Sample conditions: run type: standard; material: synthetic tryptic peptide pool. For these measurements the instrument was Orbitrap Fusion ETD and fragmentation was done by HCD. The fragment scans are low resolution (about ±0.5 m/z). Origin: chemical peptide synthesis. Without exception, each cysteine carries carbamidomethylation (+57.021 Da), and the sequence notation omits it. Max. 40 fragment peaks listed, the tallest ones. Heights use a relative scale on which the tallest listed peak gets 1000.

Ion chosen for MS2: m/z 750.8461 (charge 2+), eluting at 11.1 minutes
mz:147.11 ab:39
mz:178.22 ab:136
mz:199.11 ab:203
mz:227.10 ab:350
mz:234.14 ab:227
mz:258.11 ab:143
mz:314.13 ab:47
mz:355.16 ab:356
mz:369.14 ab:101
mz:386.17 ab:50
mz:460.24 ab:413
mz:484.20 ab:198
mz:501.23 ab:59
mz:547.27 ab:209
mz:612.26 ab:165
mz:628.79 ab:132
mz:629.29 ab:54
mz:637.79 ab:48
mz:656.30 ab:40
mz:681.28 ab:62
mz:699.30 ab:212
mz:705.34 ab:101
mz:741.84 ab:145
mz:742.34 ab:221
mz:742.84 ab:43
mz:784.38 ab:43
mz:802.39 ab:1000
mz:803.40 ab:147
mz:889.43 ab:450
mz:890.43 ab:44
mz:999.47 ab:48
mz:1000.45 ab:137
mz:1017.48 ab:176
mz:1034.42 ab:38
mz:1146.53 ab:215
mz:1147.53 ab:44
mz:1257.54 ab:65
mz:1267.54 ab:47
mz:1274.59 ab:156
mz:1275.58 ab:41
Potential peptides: {"PEKEQPTEEEER": "90%"}
Modified residues: none; Chemical formula: C61H97N17O27; Theoretical neutral mass: 1499.6740 Da; Mass error: +2.4 ppm; Intensity explained: 47%; Residues the ladder does not order: P1-E2, P6-R12
Peak labels:
199.11	a2
227.10	b2
355.16	b3
484.20	b4
612.26	b5
628.79	y10-H2O++
637.79	y10++
681.28	a6
741.84	p-H2O++
889.43	y7
890.43	y7 13C
999.47	y8-H2O
1000.45	y8-NH3
1017.48	y8
1146.53	y9
1147.53	y9 13C
1257.54	y10-NH3
1274.59	y10
1275.58	y10 13C